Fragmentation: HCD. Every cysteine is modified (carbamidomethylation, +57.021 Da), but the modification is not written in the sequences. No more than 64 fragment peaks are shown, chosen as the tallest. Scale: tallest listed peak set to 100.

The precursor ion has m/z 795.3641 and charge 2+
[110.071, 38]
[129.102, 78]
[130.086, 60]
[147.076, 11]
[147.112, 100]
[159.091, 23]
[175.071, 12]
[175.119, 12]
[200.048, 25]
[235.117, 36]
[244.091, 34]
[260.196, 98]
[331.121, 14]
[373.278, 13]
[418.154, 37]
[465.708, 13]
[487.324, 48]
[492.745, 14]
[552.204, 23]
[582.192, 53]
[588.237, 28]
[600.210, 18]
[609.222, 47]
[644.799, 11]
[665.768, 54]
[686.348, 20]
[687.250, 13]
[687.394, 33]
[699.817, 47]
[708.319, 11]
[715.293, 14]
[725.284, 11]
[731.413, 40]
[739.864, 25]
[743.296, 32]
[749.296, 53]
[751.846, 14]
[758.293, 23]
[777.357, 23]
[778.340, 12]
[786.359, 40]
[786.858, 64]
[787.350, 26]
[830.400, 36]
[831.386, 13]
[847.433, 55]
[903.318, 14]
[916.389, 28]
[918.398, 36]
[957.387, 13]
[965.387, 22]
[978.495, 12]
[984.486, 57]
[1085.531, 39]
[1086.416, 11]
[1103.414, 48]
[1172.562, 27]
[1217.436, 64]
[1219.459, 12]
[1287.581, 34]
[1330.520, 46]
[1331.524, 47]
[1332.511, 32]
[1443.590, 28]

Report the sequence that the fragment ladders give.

Precursor m/z = 795.3641, charge = 2+, neutral mass = 1588.714 Da.

For the y series, read from the C-terminus and start from water plus a proton (19.018):
y1 147.112: +128.094 = K
y2 260.196: +113.084 = L/I
y3 373.278: +113.082 = L/I
y4 487.324: +114.046 = N
y6 687.394: +200.070 = a gap (could be A + E, in either order)
y7 847.433: +160.039 = C(+57.02)
y8 984.486: +137.053 = H
y9 1085.531: +101.045 = T
y10 1172.562: +87.031 = S
y11 1287.581: +115.019 = D
Difference between MH+ and the last y ion: 302.14 = a gap, not read here

b series | from N-terminus | start H+ (1.007):
b2 175.071: +174.064 = tentatively S + S
b4 418.154: +243.083 = a gap (could be D + Q, or E + N, or G + W, in either order)
b? 743.296: +325.142 = a gap, not read here
b? 903.318: +160.022 = C(+57.02)
b? 1103.414: +200.096 = a gap (could be A + E, in either order)

Between the cleavages of b 175.071 and y 1287.581, by the precursor mass: 128.08 = Q

Partial sequence: [174.064]QDSTHC[200.096]NLLK. Read L as L or I.

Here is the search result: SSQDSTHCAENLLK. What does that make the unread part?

The gap of 174.064 is SS, calculated 174.064.
The gap of 200.096 is AE, calculated 200.080.
The peptide's calculated mass is 1588.715 Da.

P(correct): 0.99
Peak annotations: 147.11 = y(1), 260.20 = y(2), 129.10 = y(1)-H2O, 1217.44 = b(11), 786.86 = precursor-NH3^2, 130.09 = y(1)-NH3, 984.49 = y(8), 847.43 = y(7), 665.77 = b(12)^2, 1103.41 = b(10), 487.32 = y(4), 1331.52 = b(12)+i, 699.82 = y(12)-NH3^2, 609.22 = b(11)^2, 1330.52 = b(12), 786.36 = precursor-H2O^2, 1085.53 = y(9), 110.07 = imm. H, 418.15 = b(4), 830.40 = y(7)-NH3, 244.09 = internal QD, 1287.58 = y(11), 687.39 = y(6), 743.30 = b(7), 1443.59 = b(13), 588.24 = b(6)-H2O, 1172.56 = y(10), 552.20 = b(10)^2, 600.21 = b(11)-H2O^2, 751.85 = y(13)^2, 331.12 = internal SQD, 492.75 = y(8)^2, 903.32 = b(8), 715.29 = a(7), 373.28 = y(3), 175.07 = b(2), 725.28 = b(7)-H2O, 147.08 = a(2), 708.32 = y(12)^2